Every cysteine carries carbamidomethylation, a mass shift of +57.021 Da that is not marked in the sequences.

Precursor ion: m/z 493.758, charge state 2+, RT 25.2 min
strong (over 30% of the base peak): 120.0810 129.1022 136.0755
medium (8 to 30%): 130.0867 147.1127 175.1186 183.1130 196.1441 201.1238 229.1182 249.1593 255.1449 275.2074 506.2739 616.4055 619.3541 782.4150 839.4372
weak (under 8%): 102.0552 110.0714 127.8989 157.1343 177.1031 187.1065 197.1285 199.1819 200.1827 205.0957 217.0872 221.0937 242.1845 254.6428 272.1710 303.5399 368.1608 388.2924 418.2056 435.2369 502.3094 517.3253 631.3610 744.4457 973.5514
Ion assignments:
mz,ion
120.0810,imm(F)
136.0755,imm(Y)
175.1186,y1
177.1031,a2
205.0957,b2
221.0937,int. GY
255.1449,y2-NH3
272.1710,y2
368.1608,b3
418.2056,y3-NH3
435.2369,y3
506.2739,y4
619.3541,y5
782.4150,y6
839.4372,y7
Leading candidate: FGYLAYPR
Chance of being right: 99%
Formula: C49H67N11O11; From protein: UBC core domain-containing protein (H312_01786, A0A059F198); Protein positions: 26-33; Species: Anncaliia algerae; Residues whose order the peaks leave open: none

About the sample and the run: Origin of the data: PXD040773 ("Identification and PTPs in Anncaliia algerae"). Species of origin: Anncaliia algerae. Sample details: material: purified polar tubes from germinated spores; extract: total extract: 2.5% SDS with 100 mM DTT. Protease used: trypsin. MS2 spectra: HCD, acquired on Q Exactive HF.